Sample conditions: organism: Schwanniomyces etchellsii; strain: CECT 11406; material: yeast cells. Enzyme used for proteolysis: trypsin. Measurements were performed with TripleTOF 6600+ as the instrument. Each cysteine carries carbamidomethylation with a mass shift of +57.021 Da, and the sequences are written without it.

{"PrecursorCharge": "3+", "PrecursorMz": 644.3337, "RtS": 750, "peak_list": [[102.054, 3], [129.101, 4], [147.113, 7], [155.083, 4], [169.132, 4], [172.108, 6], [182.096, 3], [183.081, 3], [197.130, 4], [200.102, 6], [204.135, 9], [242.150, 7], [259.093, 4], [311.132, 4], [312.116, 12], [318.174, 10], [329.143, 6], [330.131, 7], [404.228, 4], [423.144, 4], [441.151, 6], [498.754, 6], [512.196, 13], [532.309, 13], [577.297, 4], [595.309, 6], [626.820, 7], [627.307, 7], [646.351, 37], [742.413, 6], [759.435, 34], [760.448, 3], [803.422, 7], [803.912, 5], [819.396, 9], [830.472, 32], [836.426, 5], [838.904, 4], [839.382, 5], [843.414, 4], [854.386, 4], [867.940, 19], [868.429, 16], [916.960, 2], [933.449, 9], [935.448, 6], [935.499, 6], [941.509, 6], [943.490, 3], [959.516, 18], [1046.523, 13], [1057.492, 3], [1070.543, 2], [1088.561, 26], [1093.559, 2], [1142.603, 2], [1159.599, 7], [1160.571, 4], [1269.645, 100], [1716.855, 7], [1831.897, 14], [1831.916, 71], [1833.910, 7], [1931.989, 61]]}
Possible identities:
1. VPEAGRLPDASKDGEYVK (fairly confident, 90%)
Chemical formula: C84H135N23O29; Monoisotopic mass: 1929.9796 Da; Error: -0.2 ppm; Intensity explained: 20%; Measured neutral mass: 1929.979 Da
Interpreted peaks: 1831.916 (y17) | 867.940 (y16^2) | 803.422 (y15^2) | 147.113 (y1) | 1716.855 (y16-18) | 935.499 (b9) | 498.754 (y9^2) | 595.309 (y5) | 577.297 (y5-18) | 169.132 (a2) | 197.130 (b2) | 843.414 (b16^2) | 102.054 (imm(E)) | 1093.559 (b11)